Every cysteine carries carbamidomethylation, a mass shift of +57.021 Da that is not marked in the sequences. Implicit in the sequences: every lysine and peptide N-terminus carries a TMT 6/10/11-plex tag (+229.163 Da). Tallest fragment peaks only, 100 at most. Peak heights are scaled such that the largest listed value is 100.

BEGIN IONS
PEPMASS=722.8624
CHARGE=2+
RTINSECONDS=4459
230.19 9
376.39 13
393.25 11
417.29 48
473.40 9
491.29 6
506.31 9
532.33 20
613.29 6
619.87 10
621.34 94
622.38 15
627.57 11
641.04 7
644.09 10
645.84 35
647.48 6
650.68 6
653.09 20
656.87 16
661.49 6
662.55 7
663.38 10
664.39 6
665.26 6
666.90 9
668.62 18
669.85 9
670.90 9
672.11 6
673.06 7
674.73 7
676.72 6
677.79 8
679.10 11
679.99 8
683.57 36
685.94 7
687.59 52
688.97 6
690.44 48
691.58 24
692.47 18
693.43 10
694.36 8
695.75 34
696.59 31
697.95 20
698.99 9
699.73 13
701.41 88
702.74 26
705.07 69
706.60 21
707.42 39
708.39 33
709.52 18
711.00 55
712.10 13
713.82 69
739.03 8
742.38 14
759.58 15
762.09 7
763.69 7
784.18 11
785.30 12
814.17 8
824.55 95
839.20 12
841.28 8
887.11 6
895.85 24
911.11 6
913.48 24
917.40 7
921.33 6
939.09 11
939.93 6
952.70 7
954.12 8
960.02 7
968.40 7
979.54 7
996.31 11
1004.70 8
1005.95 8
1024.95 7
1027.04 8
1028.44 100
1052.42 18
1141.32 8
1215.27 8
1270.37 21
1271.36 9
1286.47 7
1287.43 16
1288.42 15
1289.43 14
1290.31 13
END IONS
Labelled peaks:
y3 +LER: 417.29
y4 +D: 532.33
y6 +YE: 824.55
y8 +LD: 1052.42
b1 +Y: 393.25
b2 +L: 506.31
b3 +D: 621.34
b5 +YE: 913.48
b6 +D: 1028.44
y7-H2O: 921.33
precursor-H2O²⁺: 713.82
b3 iso1: 622.38
Assignment: YLDYEDLER
Reliability: 99%
Chemical formula: C62[13C]4H98N13[15N]O22; Monoisotopic mass: 1443.7085 Da; Precursor mass error: +1.2 ppm; Share of listed intensity explained: 28%; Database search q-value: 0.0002; Measured neutral mass: 1443.710 Da; Residues the ladder does not order: Y4-E5, L7-R9

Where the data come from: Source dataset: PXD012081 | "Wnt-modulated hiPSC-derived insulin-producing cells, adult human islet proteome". Material from Homo sapiens was analysed. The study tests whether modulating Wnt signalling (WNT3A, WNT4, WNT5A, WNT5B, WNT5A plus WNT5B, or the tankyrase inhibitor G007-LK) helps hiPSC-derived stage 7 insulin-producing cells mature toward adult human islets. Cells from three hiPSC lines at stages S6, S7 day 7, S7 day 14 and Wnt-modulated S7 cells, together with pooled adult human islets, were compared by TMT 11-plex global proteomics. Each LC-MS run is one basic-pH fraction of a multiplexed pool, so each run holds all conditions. Conditions of this sample: run type: fraction series; material: hiPSC-derived pancreatic endocrine cells and adult pancreatic islets (mixed in TMT pool); extract: basic pH reversed-phase peptide fraction. enzyme=trypsin. Instrument: Orbitrap Fusion; fragmentation: CID. MS2 resolution: low (0.5 m/z tolerance).